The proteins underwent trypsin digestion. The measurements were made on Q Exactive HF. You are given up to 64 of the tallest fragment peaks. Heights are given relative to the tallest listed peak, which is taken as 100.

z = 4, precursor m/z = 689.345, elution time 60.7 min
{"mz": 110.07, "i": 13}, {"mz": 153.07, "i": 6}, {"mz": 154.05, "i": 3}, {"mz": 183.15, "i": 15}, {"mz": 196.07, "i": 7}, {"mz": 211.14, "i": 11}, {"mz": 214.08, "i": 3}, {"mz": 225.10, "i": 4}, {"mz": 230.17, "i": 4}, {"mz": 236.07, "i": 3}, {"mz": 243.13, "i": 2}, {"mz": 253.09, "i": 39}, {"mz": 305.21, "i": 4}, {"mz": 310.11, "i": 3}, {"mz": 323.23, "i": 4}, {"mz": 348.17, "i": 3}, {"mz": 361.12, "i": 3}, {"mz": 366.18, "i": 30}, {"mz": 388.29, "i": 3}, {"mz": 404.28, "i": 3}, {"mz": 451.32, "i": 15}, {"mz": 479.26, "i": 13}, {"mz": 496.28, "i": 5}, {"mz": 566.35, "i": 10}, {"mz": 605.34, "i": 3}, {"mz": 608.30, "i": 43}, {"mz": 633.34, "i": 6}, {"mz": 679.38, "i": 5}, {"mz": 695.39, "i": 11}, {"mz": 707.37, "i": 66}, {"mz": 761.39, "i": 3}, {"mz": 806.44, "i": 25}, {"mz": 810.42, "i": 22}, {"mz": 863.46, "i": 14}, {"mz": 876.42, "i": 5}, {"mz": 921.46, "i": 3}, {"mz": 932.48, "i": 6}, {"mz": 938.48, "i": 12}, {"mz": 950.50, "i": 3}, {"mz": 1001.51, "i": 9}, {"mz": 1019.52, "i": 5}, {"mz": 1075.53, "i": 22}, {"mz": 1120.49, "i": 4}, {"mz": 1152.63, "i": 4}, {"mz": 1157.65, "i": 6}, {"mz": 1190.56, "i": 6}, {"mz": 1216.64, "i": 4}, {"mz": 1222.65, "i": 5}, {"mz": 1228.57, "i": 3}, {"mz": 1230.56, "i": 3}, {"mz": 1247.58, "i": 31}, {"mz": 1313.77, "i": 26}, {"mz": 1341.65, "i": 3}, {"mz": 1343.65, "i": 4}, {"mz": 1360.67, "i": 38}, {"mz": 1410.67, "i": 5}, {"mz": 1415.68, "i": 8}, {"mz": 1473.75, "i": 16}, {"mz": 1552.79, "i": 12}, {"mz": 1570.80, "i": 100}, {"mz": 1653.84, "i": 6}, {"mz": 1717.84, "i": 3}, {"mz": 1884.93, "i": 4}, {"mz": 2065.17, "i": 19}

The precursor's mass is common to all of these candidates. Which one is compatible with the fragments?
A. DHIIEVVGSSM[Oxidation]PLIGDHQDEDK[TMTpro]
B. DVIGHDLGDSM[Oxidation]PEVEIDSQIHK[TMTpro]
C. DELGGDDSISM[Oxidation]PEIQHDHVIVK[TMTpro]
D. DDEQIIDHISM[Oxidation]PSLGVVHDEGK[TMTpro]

The answer is DHIIEVVGSSM[Oxidation]PLIGDHQDEDK[TMTpro], option A.

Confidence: fairly confident
Other candidates: DHIIEVVGSSMP[Oxidation]LIGDHQDEDK[TMTpro] (doubtful)
Peak identities (best match):
imm(H)	110.07
internal PL-CO	183.15
internal PL	211.14
a2	225.10
internal IE	243.13
b2	253.09
whole tag	305.21
internal GDH	310.11
b3-H2O	348.17
b3	366.18
y1	451.32
b4	479.26
internal PLIGD	496.28
y2	566.35
b5	608.30
internal PLIGDH	633.34
a6	679.38
y3	695.39
b6	707.37
b7	806.44
y4	810.42
b8	863.46
y5-NH3	921.46
b9-H2O	932.48
y5	938.48
b9	950.50
b10-H2O	1019.52
y6	1075.53
y7	1190.56
y8-NH3	1230.56
y8	1247.58
y9-NH3	1343.65
y9	1360.67
y10	1473.75
y11-H2O	1552.79
y11	1570.80
y12-CH4SO	1653.84
y12	1717.84
y15-CH4SO	1884.93